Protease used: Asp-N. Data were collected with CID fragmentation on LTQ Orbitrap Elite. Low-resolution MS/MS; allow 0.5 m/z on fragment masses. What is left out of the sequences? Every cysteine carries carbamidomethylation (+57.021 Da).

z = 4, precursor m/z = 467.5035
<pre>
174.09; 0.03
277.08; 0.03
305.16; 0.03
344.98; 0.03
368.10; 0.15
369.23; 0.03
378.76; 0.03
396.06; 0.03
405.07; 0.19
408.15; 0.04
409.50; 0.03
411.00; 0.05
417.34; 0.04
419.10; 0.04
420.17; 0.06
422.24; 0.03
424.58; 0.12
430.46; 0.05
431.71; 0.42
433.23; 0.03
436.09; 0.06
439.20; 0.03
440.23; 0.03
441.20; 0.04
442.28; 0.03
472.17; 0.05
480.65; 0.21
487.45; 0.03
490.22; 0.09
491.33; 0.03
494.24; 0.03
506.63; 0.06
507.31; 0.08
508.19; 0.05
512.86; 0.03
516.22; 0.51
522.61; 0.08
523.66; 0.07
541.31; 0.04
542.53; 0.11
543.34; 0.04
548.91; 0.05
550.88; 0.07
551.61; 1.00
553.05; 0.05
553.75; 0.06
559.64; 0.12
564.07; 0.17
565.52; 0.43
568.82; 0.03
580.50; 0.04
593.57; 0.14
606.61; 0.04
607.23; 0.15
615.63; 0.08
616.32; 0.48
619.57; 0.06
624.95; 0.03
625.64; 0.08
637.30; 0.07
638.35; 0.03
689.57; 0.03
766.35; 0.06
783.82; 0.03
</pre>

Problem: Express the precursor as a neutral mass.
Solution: The calculation (m/z − 1.00728) × 4 returns 1865.985 Da.

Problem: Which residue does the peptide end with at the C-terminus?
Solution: Lysine (K).

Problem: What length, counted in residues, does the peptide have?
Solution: 17 residues long.

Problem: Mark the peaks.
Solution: 174.09 (b1), 368.10 (y11+++), 405.07 (y12-H2O+++), 431.71 (b12+++), 480.65 (y9++), 490.22 (b4), 491.33 (b4 M+1), 516.22 (y10++), 551.61 (y11++), 565.52 (y16+++), 607.23 (y12-H2O++ or y12-NH3++), 616.32 (y12++), 637.30 (b5), 638.35 (b5 M+1), 766.35 (b6)

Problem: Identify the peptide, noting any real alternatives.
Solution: {"(ac)-MKSTFEAAGRVAKGMLK": "99%"}

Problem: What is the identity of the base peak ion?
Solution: The peak at m/z 551.61 is assigned to y11++, which represents the last 11 residues (AAGRVAKGMLK), charge 2+.

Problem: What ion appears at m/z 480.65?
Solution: The m/z 480.65 peak is y9++, meaning the last 9 residues (GRVAKGMLK), charge 2+.